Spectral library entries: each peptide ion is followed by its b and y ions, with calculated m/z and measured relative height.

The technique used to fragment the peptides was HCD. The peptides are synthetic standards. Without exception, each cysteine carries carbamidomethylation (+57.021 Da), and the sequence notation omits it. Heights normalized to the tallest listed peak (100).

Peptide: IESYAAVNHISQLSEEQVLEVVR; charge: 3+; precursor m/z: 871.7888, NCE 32
175.119 [30] <y1>,
243.134 [100] <b2>,
274.187 [16] <y2>,
330.166 [31] <b3>,
373.256 [27] <y3>,
493.241 [10] <b9²⁺>,
502.298 [44] <y4>,
549.783 [2] <b10²⁺>,
564.266 [4] <b5>,
593.299 [2] <b11²⁺>,
615.382 [87] <y5>,
635.304 [4] <b6>,
650.859 [1] <y11²⁺>,
657.328 [6] <b12²⁺>,
713.870 [2] <b13²⁺>,
714.451 [46] <y6>,
734.372 [2] <b7>,
758.404 [2] <y13²⁺>,
821.907 [2] <b15²⁺>,
842.509 [43] <y7>,
848.415 [2] <b8>,
883.476 [13] <y15²⁺>,
886.429 [3] <b16²⁺>,
940.497 [11] <y16²⁺>,
971.552 [43] <y8>,
985.474 [14] <b9>,
990.031 [8] <y17²⁺>,
999.992 [3] <b18²⁺>,
1025.550 [18] <y18²⁺>,
1061.069 [20] <y19²⁺>,
1098.558 [11] <b10>,
1100.595 [33] <y9>,
1142.600 [11] <y20²⁺>,
1186.116 [53] <y21²⁺>,
1187.627 [79] <y10>,
1250.638 [8] <y22²⁺>,
1300.711 [24] <y11>,
1313.648 [11] <b12>,
1426.733 [8] <b13>,
1428.769 [10] <y12>,
1515.801 [50] <y13>,
1628.885 [13] <y14>,
1642.807 [2] <b15>,
1765.944 [5] <y15>,
1771.850 [1] <b16>,
1879.987 [2] <y16>

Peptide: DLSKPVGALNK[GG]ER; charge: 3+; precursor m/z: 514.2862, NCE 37
175.119 [23] <y1>,
229.118 [13] <b2>,
273.653 [2] <y3²⁺>,
304.162 [24] <y2>,
316.150 [3] <b3>,
320.687 [2] <b6²⁺>,
330.675 [1] <y4²⁺>,
349.198 [4] <b7²⁺>,
387.217 [2] <y5²⁺>,
444.245 [3] <b4>,
541.298 [8] <b5>,
546.299 [41] <y3>,
549.307 [13] <y9²⁺>,
640.366 [3] <b6>,
656.870 [3] <y11²⁺>,
660.342 [100] <y4>,
697.388 [15] <b7>,
768.425 [16] <b8>,
773.426 [29] <y5>,
844.464 [7] <y6>,
881.509 [2] <b9>,
901.485 [40] <y7>,
1000.553 [6] <y8>,
1097.606 [13] <y9>

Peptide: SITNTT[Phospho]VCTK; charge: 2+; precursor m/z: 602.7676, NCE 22
147.113 [4] <y1>,
201.123 [45] <b2>,
248.160 [6] <y2>,
302.171 [18] <b3>,
408.191 [27] <y3>,
416.214 [3] <b4>,
502.710 [100] <y8²⁺>,
507.260 [6] <y4>,
517.262 [7] <b5>,
559.252 [4] <y9²⁺>,
688.274 [12] <y5>,
789.321 [16] <y6>,
797.344 [3] <b7>,
903.364 [28] <y7>,
1004.412 [96] <y8>

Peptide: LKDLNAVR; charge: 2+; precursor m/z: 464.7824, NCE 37
175.119 [18] <y1>,
242.186 [5] <b2>,
274.187 [3] <y2>,
328.192 [3] <b6²⁺>,
345.224 [6] <y3>,
357.213 [6] <b3>,
408.240 [14] <y7²⁺>,
459.267 [16] <y4>,
572.352 [43] <y5>,
687.378 [100] <y6>,
815.473 [9] <y7>

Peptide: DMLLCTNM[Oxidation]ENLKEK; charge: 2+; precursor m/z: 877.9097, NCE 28
147.113 [6] <y1>,
247.075 [93] <b2>,
276.155 [14] <y2>,
360.159 [100] <b3>,
404.250 [16] <y3>,
473.243 [25] <b4>,
631.377 [5] <y5>,
633.273 [11] <b5>,
641.792 [36] <y10²⁺>,
698.334 [53] <y11²⁺>,
754.876 [32] <y12²⁺>,
760.420 [12] <y6>,
820.396 [10] <y13²⁺>,
907.455 [9] <y7>,
1021.498 [20] <y8>,
1122.546 [41] <y9>,
1282.577 [80] <y10>,
1395.661 [31] <y11>

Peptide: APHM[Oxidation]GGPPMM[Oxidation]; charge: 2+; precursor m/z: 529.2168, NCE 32
166.053 [100] <y1>,
169.097 [2] <b2>,
284.121 [3] <b6²⁺>,
297.094 [15] <y2>,
306.156 [5] <b3>,
332.647 [30] <b7²⁺>,
381.174 [29] <b8²⁺>,
394.146 [22] <y3>,
446.694 [2] <b9²⁺>,
453.191 [4] <b4>,
491.199 [17] <y4>,
493.698 [1] <y9²⁺>,
510.213 [2] <b5>,
548.221 [2] <y5>,
567.234 [19] <b6>,
605.242 [3] <y6>,
664.287 [16] <b7>,
761.340 [6] <b8>,
892.380 [29] <b9>

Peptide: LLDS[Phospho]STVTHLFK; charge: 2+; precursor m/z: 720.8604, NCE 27
147.113 [38] <y1>,
227.175 [86] <b2>,
294.181 [53] <y2>,
342.202 [53] <b3>,
407.265 [26] <y3>,
544.324 [29] <y4>,
550.263 [21] <y9²⁺>,
607.776 [91] <y10²⁺>,
645.372 [52] <y5>,
664.318 [56] <y11²⁺>,
744.440 [22] <y6>,
845.488 [19] <y7>,
1034.455 [14] <b9>,
1099.518 [35] <y9>,
1147.539 [25] <b10>,
1214.545 [100] <y10>,
1294.608 [23] <b11>

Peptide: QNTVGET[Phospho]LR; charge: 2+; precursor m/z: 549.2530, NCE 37
175.119 [98] <y1>,
243.109 [33] <b2>,
288.203 [100] <y2>,
344.156 [20] <b3>,
655.281 [93] <y5>,
754.349 [20] <y6>,
855.397 [18] <y7>

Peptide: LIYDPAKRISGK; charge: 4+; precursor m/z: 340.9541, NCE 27
147.113 [2] <y1>,
204.134 [2] <y2>,
227.175 [3] <b2>,
286.184 [21] <y8³⁺>,
291.166 [2] <y3>,
344.727 [3] <y6²⁺>,
378.880 [6] <y10³⁺>,
380.245 [9] <y7²⁺>,
416.575 [3] <y11³⁺>,
428.772 [100] <y8²⁺>,
486.285 [23] <y9²⁺>,
560.352 [3] <y5>,
567.817 [22] <y10²⁺>,
688.446 [4] <y6>,
759.484 [5] <y7>,
856.536 [3] <y8>

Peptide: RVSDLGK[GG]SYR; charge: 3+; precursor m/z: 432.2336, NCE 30
175.119 [13] <y1>,
256.177 [3] <b2>,
334.180 [22] <y4²⁺>,
338.182 [12] <y2>,
343.209 [3] <b3>,
362.690 [6] <y5²⁺>,
419.233 [4] <y6²⁺>,
425.214 [76] <y3>,
435.743 [2] <b7²⁺>,
458.236 [100] <b4>,
571.320 [16] <b5>,
628.341 [20] <b6>,
667.352 [25] <y4>,
724.374 [24] <y5>